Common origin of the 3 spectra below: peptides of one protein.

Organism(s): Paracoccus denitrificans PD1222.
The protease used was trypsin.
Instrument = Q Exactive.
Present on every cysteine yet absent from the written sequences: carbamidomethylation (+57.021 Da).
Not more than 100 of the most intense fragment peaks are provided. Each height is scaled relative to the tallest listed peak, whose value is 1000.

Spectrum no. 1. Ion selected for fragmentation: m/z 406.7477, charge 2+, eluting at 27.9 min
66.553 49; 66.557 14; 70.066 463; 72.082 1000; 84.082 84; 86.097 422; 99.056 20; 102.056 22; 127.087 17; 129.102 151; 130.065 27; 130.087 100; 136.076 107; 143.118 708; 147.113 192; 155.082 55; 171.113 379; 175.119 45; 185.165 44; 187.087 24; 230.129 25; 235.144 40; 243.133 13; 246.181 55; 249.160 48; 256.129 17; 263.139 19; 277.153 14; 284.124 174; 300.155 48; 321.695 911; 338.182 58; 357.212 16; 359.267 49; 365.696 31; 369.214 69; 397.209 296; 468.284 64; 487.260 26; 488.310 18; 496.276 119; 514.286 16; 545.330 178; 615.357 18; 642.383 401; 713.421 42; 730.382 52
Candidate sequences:
* VAPGELVK, very strong
Assigned peaks: 70.066 = Imm-P, 72.082 = Imm-V, 84.082 = Imm-K-NH3, 86.097 = Imm-L/I, 102.056 = Imm-E, 127.087 = int. PG-CO, 129.102 = y1-H2O, 130.087 = y1-NH3, 143.118 = a2, 147.113 = y1, 155.082 = int. PG, 171.113 = b2, 243.133 = int. EL, 246.181 = y2, 284.124 = int. PGE, 300.155 = int. GEL, 321.695 = y6++, 357.212 = y7++, 359.267 = y3, 397.209 = int. PGEL, 488.310 = y4, 496.276 = int. PGELV, 545.330 = y5, 642.383 = y6, 713.421 = y7

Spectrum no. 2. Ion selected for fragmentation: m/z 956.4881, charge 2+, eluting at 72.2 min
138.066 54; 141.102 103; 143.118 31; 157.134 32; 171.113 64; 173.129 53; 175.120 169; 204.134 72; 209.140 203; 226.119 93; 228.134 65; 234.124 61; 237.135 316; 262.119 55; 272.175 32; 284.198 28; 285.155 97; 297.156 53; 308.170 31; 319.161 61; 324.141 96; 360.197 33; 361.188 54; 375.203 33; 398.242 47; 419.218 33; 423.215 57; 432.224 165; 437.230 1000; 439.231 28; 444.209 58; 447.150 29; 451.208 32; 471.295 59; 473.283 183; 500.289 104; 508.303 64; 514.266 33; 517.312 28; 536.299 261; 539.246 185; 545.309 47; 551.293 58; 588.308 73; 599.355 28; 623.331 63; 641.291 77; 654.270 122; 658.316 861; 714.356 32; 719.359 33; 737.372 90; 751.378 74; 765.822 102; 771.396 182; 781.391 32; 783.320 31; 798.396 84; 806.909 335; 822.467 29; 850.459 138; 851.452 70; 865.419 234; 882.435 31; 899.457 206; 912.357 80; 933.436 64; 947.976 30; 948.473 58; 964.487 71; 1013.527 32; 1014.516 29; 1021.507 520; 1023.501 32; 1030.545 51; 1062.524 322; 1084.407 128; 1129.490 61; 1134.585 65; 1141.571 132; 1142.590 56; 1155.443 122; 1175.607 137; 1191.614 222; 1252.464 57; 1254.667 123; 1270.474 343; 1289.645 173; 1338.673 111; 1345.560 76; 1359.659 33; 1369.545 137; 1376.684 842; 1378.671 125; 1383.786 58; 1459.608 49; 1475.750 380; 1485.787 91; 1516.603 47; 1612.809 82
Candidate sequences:
* IWHVSNLYQIPEQER, very strong
Assigned peaks: 175.120 = y1, 209.140 = int. HV-CO, 228.134 = int. NL, 237.135 = int. HV, 272.175 = a2, 419.218 = b3-H2O, 423.215 = int. WHV, 432.224 = y3, 437.230 = b3, 508.303 = a4, 536.299 = b4, 588.308 = y9++, 623.331 = b5, 641.291 = y5-NH3, 658.316 = y5, 719.359 = b6-H2O, 737.372 = b6, 771.396 = y6, 798.396 = y13-NH3++, 806.909 = y13++, 822.467 = a7, 850.459 = b7, 882.435 = y7-NH3, 899.457 = y7, 947.976 = parent-NH3++, 948.473 = parent-NH3++ iso1, 1013.527 = b8, 1062.524 = y8, 1141.571 = b9, 1175.607 = y9, 1254.667 = b10, 1289.645 = y10, 1359.659 = y11-NH3, 1376.684 = y11, 1475.750 = y12, 1612.809 = y13
Apparently also in the isolation window: IGLNFVDAGDEEDGYDGK [z=2] - 171.113 = b2, 204.134 = y2, 284.198 = b3, 319.161 = y3, 398.242 = b4, 539.246 = y5, 545.309 = b5, 654.270 = y6, 783.320 = y7, 912.357 = y8, 1084.407 = y10, 1155.443 = y11, 1270.474 = y12, 1369.545 = y13, 1516.603 = y14

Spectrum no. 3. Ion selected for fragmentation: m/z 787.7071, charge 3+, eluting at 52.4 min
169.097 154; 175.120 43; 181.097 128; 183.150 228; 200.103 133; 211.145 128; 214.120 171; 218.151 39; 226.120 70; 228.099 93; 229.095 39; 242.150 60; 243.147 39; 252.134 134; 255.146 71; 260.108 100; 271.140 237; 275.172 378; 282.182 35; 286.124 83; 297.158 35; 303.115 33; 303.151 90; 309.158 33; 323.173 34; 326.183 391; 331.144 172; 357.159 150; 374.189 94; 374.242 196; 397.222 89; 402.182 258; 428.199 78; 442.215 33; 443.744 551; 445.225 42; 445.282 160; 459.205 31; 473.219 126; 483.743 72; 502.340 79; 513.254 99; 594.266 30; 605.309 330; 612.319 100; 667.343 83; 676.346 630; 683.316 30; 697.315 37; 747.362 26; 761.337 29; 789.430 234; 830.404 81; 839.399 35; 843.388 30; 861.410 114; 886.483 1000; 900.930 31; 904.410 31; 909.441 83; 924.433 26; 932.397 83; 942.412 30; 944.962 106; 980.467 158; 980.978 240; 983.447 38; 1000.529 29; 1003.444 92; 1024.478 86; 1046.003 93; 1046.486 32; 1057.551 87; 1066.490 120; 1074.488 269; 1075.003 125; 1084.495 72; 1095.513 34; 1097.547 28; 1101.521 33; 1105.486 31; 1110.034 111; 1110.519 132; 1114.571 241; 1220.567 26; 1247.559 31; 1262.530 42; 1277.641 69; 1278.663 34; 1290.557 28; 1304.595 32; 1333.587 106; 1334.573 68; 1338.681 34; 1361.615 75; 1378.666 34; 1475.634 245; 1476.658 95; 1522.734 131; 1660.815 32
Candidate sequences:
* AAAGMAAGTHGSTYGGNPLACAVGAK, very strong
Assigned peaks: 183.150 = int. PL-CO, 200.103 = int. AAG, 211.145 = int. PL, 214.120 = b3, 218.151 = y2, 229.095 = int. GGN, 243.147 = a4, 260.108 = int. AGM, 271.140 = b4, 275.172 = y3, 282.182 = int. PLA, 303.115 = int. ACA, 331.144 = int. CAV, 374.189 = a5, 374.242 = y4, 402.182 = b5, 442.215 = int. PLAC, 443.744 = y9++, 445.225 = a6, 445.282 = y5, 473.219 = b6, 513.254 = int. PLACA, 605.309 = y6, 612.319 = int. PLACAV, 676.346 = y7, 789.430 = y8, 830.404 = y17++, 839.399 = b10, 843.388 = b19++, 886.483 = y9, 900.930 = y19-NH3++, 909.441 = y19++, 944.962 = y20++, 980.467 = y21++, 983.447 = b12, 1000.529 = y10, 1046.003 = y22++, 1057.551 = y11, 1066.490 = b13-H2O, 1074.488 = y23++, 1084.495 = b13, 1097.547 = y12-NH3, 1101.521 = y24-NH3++, 1110.034 = y24++, 1114.571 = y12, 1247.559 = b14, 1277.641 = y13, 1361.615 = b16, 1378.666 = y14, 1475.634 = b17, 1522.734 = y16
Apparently also in the isolation window: IQIVGHTDSTGSAAYNQDLSER [z=3] - 175.120 = y1, 242.150 = b2, 747.362 = y6, 861.410 = y7, 1024.478 = y8, 1095.513 = y9

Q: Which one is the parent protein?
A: Acetylornithine aminotransferase (argD, A1B3N9).

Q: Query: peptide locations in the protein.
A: IWHVSNLYQIPEQER (62-76), AAAGMAAGTHGSTYGGNPLACAVGAK (260-285), VAPGELVK (337-344).

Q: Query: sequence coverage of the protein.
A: Residue count: 49 covered of 390 total (13%).